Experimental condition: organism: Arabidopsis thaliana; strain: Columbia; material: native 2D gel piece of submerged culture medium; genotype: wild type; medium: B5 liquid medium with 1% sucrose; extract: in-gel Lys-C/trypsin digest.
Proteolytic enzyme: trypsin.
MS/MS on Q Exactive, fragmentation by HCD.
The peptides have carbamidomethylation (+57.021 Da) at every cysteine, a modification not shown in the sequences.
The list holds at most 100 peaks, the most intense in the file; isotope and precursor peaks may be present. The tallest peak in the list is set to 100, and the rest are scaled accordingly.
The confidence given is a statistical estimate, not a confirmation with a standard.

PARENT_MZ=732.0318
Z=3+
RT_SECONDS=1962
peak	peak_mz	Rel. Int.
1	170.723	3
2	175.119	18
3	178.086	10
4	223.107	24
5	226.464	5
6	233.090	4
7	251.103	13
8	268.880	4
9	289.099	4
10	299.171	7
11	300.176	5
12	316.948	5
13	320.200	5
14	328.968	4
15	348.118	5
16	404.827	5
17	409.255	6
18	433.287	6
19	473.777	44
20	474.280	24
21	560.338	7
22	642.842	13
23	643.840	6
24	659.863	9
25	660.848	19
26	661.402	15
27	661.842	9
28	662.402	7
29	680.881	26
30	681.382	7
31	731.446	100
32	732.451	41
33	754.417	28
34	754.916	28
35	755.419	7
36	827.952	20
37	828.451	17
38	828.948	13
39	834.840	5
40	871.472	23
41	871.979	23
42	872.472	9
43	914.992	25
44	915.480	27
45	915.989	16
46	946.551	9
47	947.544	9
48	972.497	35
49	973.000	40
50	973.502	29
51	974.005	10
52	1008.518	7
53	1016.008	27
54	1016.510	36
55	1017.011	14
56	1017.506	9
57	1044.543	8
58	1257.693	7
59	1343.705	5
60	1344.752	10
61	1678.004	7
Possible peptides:
1. YSDSSFFSLVDERPYIIR | 99%
Mods: none | Theoretical neutral mass: 2193.0742 Da | Explained intensity: 62% | Bonds covered: 11 of 17 | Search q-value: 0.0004 | Residues the ladder does not order: S8-D11, P14-I17
Peak annotations:
m/z 473.777: y7^2+
m/z 973.000: y16^2+ 13C
m/z 1016.510: y17^2+ 13C
m/z 972.497: y16^2+
m/z 973.502: y16^2+ 13C2
m/z 754.916: y12^2+ 13C
m/z 754.417: y12^2+
m/z 1016.008: y17^2+
m/z 680.881: y11^2+
m/z 914.992: y15^2+
m/z 223.107: a2
m/z 474.280: y7^2+ 13C
m/z 871.979: y14^2+ 13C
m/z 871.472: y14^2+
m/z 827.952: y13^2+
m/z 175.119: y1
m/z 828.451: y13^2+ 13C
m/z 661.402: y5
m/z 1017.011: y17^2+ 13C2
m/z 251.103: b2
m/z 828.948: y13^2+ 13C2
m/z 974.005: y16^2+ 13C3
m/z 946.551: y7
m/z 1017.506: y17^2+ 13C3
m/z 1044.543: y8-NH3
m/z 681.382: y11^2+ 13C
m/z 755.419: y12^2+ 13C2
m/z 662.402: y5 13C
m/z 409.255: y6^2+
m/z 348.118: b3-H2O
m/z 233.090: b2-H2O